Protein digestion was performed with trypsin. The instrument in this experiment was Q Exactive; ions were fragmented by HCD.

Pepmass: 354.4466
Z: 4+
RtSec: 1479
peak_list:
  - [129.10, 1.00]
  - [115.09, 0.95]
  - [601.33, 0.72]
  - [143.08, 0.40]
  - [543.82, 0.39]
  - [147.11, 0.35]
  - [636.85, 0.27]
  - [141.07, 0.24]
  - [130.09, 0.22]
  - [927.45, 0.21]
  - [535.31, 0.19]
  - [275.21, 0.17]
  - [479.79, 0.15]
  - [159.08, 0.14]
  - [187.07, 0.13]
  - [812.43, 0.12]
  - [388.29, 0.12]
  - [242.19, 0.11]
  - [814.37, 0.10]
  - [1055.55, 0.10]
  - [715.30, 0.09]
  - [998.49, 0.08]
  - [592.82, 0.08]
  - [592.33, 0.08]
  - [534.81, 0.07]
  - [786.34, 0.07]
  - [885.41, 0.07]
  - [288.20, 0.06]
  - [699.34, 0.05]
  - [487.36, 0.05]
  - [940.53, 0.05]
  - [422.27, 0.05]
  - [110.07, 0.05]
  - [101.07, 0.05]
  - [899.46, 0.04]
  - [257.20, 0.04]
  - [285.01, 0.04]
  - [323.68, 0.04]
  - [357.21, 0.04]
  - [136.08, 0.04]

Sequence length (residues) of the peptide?
13 amino acid residues.

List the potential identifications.
* AAADQDREAVLKK [firm, 99%]

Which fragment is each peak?
101.07 (imm Q), 115.09 (a2), 129.10 (y1-H2O), 130.09 (y1-NH3), 143.08 (b2), 147.11 (y1), 159.08 (internal-AD-CO), 187.07 (internal-AD), 242.19 (internal-LK), 257.20 (y2-H2O), 275.21 (y2), 388.29 (y3), 422.27 (y7^2), 479.79 (y8^2), 487.36 (y4), 534.81 (y9-H2O^2), 535.31 (y9-NH3^2), 543.82 (y9^2), 592.33 (y10-H2O^2), 592.82 (y10-NH3^2), 601.33 (y10^2), 636.85 (y11^2)